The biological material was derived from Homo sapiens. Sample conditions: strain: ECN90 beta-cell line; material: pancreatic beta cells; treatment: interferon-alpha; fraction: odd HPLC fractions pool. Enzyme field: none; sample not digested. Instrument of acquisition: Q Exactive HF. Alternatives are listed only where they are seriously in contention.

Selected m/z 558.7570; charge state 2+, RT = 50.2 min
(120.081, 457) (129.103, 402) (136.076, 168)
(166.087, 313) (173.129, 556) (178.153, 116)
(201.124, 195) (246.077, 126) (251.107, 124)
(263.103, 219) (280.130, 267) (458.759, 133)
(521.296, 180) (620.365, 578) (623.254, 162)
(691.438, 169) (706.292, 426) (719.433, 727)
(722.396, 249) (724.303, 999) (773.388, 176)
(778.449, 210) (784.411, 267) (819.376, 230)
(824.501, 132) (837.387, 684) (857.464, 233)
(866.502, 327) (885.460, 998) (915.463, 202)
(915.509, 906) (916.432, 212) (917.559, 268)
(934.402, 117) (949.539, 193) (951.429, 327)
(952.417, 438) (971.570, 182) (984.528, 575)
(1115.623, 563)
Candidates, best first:
  KMM(+15.99)SETLNF: 60%
  KM(+15.99)MSETLNF: 40%
The peaks do not settle the modification site.
Species: Homo sapiens; Measured neutral mass: 1115.499 Da
Annotated peaks for the first candidate: {"y1+": 166.087, "y2+": 280.130, "b5+": 623.254, "b6+": 724.303, "b7+": 837.387, "b8+": 951.429, "y2-NH3+": 263.103, "b6-H2O+": 706.292, "b7-CH4SO+": 773.388, "b7-H2O+": 819.376, "b8-NH3+": 934.402, "imm(F)": 120.081}